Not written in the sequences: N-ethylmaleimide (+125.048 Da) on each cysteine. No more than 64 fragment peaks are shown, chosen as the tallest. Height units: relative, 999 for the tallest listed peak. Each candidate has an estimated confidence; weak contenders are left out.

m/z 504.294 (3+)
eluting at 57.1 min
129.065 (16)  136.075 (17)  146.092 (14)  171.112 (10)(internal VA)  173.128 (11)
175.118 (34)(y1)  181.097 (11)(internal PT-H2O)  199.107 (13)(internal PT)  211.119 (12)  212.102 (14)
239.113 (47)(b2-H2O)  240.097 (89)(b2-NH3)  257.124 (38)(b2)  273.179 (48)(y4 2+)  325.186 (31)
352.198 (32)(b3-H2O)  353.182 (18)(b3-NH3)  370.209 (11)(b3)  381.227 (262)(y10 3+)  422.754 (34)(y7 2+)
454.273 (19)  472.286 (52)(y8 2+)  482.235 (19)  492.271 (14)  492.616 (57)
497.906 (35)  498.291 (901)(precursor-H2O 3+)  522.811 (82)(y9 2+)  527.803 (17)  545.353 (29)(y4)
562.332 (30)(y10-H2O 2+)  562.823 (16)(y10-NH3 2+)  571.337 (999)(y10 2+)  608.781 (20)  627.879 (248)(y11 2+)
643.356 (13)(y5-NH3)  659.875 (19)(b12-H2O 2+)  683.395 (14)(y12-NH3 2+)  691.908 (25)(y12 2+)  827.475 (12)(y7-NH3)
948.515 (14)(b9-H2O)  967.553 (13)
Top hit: QQIPTVALDTLRR, probability 0.99
PTMs: none | Chemical formula: C65H115N21O20 | Matched intensity: 91% | Cleavages seen: 8 of 12 | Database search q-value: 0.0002

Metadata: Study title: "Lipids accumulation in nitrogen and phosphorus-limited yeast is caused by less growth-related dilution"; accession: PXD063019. Species in the dataset: Yarrowia lipolytica and Rhodotorula toruloides. Sample conditions: strain: IFO0880; material: cells; method: label-free data-dependent acquisition, Orbitrap Fusion Lumos. The proteins had been digested by trypsin. Fragmentation | HCD.